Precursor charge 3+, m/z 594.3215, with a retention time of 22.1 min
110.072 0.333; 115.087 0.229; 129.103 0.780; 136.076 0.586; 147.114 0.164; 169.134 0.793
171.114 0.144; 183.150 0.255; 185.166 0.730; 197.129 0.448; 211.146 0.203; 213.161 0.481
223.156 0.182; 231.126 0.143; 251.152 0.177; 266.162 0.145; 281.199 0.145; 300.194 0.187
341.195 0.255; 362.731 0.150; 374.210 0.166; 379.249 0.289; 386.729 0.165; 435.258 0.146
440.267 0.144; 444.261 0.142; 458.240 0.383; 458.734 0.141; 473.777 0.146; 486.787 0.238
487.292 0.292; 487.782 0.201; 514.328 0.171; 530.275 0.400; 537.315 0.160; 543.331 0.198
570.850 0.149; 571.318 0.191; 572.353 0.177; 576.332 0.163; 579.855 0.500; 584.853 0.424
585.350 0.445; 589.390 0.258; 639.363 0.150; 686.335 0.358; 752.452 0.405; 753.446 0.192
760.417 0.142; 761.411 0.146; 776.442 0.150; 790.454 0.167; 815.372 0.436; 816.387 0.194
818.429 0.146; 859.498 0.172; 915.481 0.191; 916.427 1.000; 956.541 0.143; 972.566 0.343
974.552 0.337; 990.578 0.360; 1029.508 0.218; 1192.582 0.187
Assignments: y1 +K (147.114); y3 +GH (341.195); y4 +V (440.267); y5 +M (571.318); y6 +D (686.335); y7 +E (815.372); y8 +T (916.427); y9 +L (1029.508); y10 +Y (1192.582); b2 +KH (266.162); b3 +I (379.249); b5 +PI (589.390); b6 +Y (752.452); y1-H2O (129.103); y14-NH3++ (818.429); b5-NH3 (572.353); internal PIY (374.210); internal IPIY (487.292); Imm-H (110.072); Imm-Y (136.076)
Proposed peptides:
- KHIPIYLTEDMVGHK (99%)
Modifications: none | Elemental formula: C81H129N21O22S | Theoretical neutral mass: 1779.9342 Da | Precursor error: +4.8 ppm | Bond coverage: 11 of 14 | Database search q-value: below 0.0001 | Protein: Small ribosomal subunit protein uS19 (rpsS, A0A8S0Y1Z7) | Location: 56-70 | Protein's organism: Acididesulfobacillus acetoxydans | Measured neutral mass: 1779.943 Da | Residues whose order the peaks leave open: K1-H2, P4-I5, G13-H14

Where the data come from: Source species: Acididesulfobacillus acetoxydans. Conditions of this sample: strain: DSM 29876; material: cells; medium: anoxic basal medium with glycerol and yeast extract; time: mid-exponential phase; treatment: sulfate as electron acceptor (20 mM sulfate). Digestion protease: trypsin. For these measurements the instrument was Orbitrap Exploris 480 and fragmentation was done by HCD.